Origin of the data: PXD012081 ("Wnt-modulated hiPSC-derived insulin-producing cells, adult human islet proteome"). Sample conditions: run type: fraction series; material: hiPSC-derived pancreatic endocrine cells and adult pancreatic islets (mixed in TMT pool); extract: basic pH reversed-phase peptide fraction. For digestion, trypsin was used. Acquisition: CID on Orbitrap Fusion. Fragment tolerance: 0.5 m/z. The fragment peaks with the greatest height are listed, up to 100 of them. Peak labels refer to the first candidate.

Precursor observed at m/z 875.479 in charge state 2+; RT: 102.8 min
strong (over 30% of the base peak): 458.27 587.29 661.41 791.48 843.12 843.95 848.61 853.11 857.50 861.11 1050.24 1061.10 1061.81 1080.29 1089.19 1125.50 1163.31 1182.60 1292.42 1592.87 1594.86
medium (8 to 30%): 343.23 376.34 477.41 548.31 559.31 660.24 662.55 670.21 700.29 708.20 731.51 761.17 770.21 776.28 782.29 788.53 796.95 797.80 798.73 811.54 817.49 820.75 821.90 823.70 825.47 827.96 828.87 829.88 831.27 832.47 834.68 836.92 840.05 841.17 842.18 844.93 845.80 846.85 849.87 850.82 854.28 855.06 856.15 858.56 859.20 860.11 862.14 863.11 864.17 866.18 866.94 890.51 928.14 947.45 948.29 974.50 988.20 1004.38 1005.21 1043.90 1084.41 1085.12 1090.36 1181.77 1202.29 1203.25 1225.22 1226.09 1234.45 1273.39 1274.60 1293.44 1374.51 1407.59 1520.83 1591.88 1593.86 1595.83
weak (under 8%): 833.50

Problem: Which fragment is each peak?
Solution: 661.41 is y4; 458.27 is b2; 1292.42 is y9; 587.29 is b3; 1050.24 is y7; 1163.31 is y8; 376.34 is y1; 477.41 is y2; 548.31 is y3; 1274.60 is y9-H2O; 1407.59 is y10; 700.29 is b4; 776.28 is y5; 890.51 is y6; 662.55 is y4 M+1; 1293.44 is y9 M+1; 1374.51 is b10; 974.50 is b6; 559.31 is a3; 343.23 is b1

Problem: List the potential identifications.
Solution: (tmt)-LDELC(cam)NDIATK(tmt)
Posterior probability: 99%

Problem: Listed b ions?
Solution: b1, b2, b3, b4, b6 and b10.

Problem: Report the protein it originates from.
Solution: Bromodomain-containing protein 8 (BRD8, Q9H0E9), residues 138 to 148.

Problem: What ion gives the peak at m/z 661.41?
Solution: m/z 661.41 = y4; the last 4 residues (IATK), charge 1+.

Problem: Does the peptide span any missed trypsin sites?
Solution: No, none.